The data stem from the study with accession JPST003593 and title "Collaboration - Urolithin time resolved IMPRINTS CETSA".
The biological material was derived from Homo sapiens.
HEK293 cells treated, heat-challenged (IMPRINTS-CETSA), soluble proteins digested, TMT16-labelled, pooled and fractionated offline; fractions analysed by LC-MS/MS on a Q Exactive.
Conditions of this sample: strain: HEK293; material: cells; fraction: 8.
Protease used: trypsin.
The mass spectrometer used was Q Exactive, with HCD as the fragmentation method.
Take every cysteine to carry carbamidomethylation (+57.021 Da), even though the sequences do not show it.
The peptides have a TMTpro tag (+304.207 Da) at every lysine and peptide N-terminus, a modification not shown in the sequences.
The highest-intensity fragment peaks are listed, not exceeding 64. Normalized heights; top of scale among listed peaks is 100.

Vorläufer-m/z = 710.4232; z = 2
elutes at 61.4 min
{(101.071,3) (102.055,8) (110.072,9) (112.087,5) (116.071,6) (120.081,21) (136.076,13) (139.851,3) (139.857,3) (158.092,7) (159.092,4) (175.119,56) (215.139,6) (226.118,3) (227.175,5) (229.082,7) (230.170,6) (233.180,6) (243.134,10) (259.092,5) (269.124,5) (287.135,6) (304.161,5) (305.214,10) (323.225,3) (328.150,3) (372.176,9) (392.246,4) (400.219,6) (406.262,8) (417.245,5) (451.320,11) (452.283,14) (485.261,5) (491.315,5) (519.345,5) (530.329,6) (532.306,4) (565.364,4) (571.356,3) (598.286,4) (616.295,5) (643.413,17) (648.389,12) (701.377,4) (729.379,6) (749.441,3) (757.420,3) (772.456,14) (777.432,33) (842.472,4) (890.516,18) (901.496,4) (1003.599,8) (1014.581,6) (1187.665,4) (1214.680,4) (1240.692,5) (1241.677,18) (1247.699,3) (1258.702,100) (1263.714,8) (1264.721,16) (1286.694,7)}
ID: TLEEILLER [99%]
Mods: only the fixed ones; Elemental formula: C57[13C]7H111N13[15N]2O20; Monoisotopic mass: 1418.8305 Da; Mass error: +0.9 ppm; Share of listed intensity explained: 42%; Backbone bonds with an ion: 8 of 8; Protein: Zinc finger CCCH domain-containing protein 11A (ZC3H11A, O75152); Species: Homo sapiens; Measured neutral mass: 1418.832 Da; Residues whose order the peaks leave open: none
Labelled peaks: 102.055: immonium E, 112.087: immonium R-NH3, 158.092: y1-NH3, 175.119: y1, 287.135: y2-NH3, 304.161: y2, 305.214: tag ion, 372.176: internal LEE, 400.219: y3-NH3, 406.262: b1, 417.245: y3, 485.261: internal LEEI, 519.345: b2, 530.329: y4, 643.413: y5, 648.389: b3, 749.441: a4, 772.456: y6, 777.432: b4, 890.516: b5, 901.496: y7, 1003.599: b6, 1014.581: y8